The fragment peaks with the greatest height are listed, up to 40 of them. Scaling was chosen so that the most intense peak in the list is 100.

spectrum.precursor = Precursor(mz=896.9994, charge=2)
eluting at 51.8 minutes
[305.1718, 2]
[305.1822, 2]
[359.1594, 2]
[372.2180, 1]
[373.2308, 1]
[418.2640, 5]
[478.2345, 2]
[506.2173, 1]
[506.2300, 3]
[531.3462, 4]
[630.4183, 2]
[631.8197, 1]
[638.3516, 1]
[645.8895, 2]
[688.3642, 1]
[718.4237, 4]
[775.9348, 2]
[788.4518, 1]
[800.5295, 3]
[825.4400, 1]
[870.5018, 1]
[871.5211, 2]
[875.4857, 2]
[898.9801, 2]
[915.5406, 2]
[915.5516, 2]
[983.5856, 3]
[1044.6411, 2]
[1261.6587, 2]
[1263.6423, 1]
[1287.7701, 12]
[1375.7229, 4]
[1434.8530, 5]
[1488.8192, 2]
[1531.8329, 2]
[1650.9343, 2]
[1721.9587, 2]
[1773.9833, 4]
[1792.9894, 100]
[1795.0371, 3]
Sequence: AATN(deam)FPFKDGIVLITGK - 0.95
Modified residues: deamidation on N4 | Monoisotopic mass: 1791.9771 Da | Mass error: +4.0 ppm | Intensity explained: 78% | Precursor neutral mass: 1791.984 Da | Order not shown by the fragments: T3-N4, P6-K8, G10-I11, T15-K17
Assignments:
[305.1718, 2] ?
[305.1822, 2] y3
[359.1594, 2] b4
[372.2180, 1] ?
[373.2308, 1] ?
[418.2640, 5] y4
[478.2345, 2] ?
[506.2173, 1] ?
[506.2300, 3] b5
[531.3462, 4] y5
[630.4183, 2] y6
[631.8197, 1] b12++
[638.3516, 1] ?
[645.8895, 2] ?
[688.3642, 1] b13++
[718.4237, 4] ?
[775.9348, 2] ?
[788.4518, 1] ?
[800.5295, 3] y8
[825.4400, 1] ?
[870.5018, 1] ?
[871.5211, 2] ?
[875.4857, 2] ?
[898.9801, 2] ?
[915.5406, 2] ?
[915.5516, 2] y9
[983.5856, 3] ?
[1044.6411, 2] ?
[1261.6587, 2] ?
[1263.6423, 1] ?
[1287.7701, 12] y12
[1375.7229, 4] b13
[1434.8530, 5] y13
[1488.8192, 2] b14
[1531.8329, 2] y14-H2O
[1650.9343, 2] y15
[1721.9587, 2] y16
[1773.9833, 4] ?
[1792.9894, 100] parent
[1795.0371, 3] ?

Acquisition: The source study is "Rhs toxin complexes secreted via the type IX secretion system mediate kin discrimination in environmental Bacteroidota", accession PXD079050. Species sampled: Chryseobacterium nematophagum. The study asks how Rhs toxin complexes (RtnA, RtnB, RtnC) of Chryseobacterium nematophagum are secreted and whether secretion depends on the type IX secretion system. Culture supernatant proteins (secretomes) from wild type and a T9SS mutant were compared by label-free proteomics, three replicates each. Recorded for this sample: material: culture supernatant (secreted proteins); genotype: wild type; time: overnight culture; extract: TCA precipitation. Enzymatic digestion was performed using trypsin. Instrument: timsTOF HT.